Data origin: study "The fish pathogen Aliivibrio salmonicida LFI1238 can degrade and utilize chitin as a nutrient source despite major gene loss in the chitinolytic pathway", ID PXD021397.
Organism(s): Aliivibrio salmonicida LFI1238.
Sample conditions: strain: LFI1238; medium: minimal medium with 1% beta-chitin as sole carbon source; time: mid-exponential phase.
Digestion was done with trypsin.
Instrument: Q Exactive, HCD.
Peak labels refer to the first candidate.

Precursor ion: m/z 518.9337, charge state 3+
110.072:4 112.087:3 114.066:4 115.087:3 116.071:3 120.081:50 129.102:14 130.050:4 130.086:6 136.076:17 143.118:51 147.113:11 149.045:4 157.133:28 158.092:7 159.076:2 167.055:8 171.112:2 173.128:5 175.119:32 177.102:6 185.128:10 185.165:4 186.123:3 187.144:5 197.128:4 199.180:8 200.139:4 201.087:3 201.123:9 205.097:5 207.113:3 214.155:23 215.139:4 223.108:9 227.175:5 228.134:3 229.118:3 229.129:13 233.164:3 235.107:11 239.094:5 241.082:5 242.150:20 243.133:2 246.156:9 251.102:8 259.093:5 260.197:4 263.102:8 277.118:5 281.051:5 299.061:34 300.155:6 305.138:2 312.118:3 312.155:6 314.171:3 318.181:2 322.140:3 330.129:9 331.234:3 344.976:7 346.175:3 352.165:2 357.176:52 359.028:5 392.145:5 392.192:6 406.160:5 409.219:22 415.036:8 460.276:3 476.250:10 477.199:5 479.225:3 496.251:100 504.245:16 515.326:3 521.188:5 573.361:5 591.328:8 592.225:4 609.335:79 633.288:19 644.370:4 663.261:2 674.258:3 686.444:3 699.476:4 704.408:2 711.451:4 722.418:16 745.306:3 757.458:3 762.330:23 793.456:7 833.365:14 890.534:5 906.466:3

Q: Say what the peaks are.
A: 496.25 -> y4 | 609.34 -> y5 | 357.18 -> b3 | 143.12 -> a1 | 120.08 -> imm F | 175.12 -> y1 | 157.13 -> int AL-CO | 214.16 -> a2 | 762.33 -> b6 | 409.22 -> y3 | 242.15 -> b2 | 633.29 -> b5 | 136.08 -> imm Y | 722.42 -> y6 | 504.25 -> b4 | 833.37 -> b7 | 229.13 -> y2-NH3 | 235.11 -> int YA | 185.13 -> int AL | 476.25 -> a4 | 223.11 -> int SY-CO | 330.13 -> int EEA | 201.12 -> int LS | 246.16 -> y2 | 199.18 -> int LL-CO | 591.33 -> y5-H2O | 251.10 -> int SY | 263.10 -> int DF | 158.09 -> y1-NH3 | 793.46 -> y7 | 392.19 -> y3-NH3 | 521.19 -> int DFEE | 241.08 -> int EE-H2O | 259.09 -> int EE | 392.15 -> int DFE | 277.12 -> int FE | 406.16 -> int FEE | 477.20 -> int FEEA | 227.18 -> int LL | 173.13 -> int LS-CO | 322.14 -> int SYA | 479.23 -> y4-NH3 | 314.17 -> int EAL | 201.09 -> int EA | 112.09 -> imm R-NH3 | 312.12 -> int EEA-H2O | 207.11 -> int YA-CO | 171.11 -> b1 | 704.41 -> y6-H2O

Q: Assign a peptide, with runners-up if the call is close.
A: (cam)-LADFEEALLSYAR (confidence 90%)

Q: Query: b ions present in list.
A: b1, b2, b3, b4, b5, b6 and b7.

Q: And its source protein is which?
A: ATP synthase subunit alpha (atpA, B6EHT9), residues 464 to 476.

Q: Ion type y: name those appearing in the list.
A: y1, y2, y3, y4, y5, y6 and y7.